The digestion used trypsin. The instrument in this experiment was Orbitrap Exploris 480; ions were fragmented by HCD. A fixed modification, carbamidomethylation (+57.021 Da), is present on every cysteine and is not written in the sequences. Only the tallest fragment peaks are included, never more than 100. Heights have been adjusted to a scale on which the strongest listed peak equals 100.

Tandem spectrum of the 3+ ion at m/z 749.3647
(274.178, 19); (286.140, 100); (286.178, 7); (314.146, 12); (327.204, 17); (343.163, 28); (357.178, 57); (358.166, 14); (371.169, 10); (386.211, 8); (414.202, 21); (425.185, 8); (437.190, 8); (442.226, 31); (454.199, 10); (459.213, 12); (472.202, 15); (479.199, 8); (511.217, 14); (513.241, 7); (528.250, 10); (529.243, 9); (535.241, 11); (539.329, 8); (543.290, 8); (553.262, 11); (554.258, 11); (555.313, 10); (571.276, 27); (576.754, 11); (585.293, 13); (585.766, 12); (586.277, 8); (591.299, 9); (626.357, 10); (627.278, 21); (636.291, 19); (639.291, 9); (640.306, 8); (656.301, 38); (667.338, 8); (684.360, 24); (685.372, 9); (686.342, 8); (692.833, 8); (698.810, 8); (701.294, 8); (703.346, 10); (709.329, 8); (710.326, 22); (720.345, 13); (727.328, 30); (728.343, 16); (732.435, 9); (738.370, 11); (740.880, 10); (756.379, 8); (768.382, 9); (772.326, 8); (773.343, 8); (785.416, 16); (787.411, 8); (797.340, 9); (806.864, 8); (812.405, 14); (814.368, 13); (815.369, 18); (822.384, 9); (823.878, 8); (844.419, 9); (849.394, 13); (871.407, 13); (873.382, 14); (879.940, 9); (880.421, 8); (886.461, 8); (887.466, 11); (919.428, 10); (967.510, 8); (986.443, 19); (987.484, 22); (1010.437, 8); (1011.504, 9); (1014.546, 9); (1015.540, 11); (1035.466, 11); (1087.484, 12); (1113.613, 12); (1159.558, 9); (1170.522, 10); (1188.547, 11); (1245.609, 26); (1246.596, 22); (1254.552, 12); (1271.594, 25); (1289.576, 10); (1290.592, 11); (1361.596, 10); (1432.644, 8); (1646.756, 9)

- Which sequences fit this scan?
  DVAAGNQASGDTTTLEDLNVLAA (very high)

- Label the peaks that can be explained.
  m/z 274.178: y3
m/z 286.140: b3
m/z 357.178: b4
m/z 414.202: b5
m/z 528.250: b6
m/z 656.301: b7
m/z 727.328: b8
m/z 814.368: b9
m/z 871.407: b10
m/z 986.443: b11
m/z 1087.484: b12
m/z 1289.576: b14
m/z 1646.756: b17
m/z 511.217: b6-NH3
m/z 709.329: b8-H2O
m/z 710.326: b8-NH3
m/z 797.340: b9-NH3
m/z 1170.522: b13-H2O
m/z 314.146: int. NQA
m/z 327.204: int. LNV
m/z 343.163: int. DLN
m/z 358.166: int. LED
m/z 371.169: int. AGNQ
m/z 459.213: int. TLED

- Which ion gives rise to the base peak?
  You are looking at b3 at m/z 286.140, which corresponds to the first 3 residues (DVA), charge 1+.

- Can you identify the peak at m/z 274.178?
  For m/z 274.178, the assignment is y3: the last 3 residues (LAA), charge 1+.

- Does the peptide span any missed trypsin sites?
  None present.

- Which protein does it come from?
  Acetyl-coenzyme A synthetase (acsA, Q1D984), residues 630 to 652.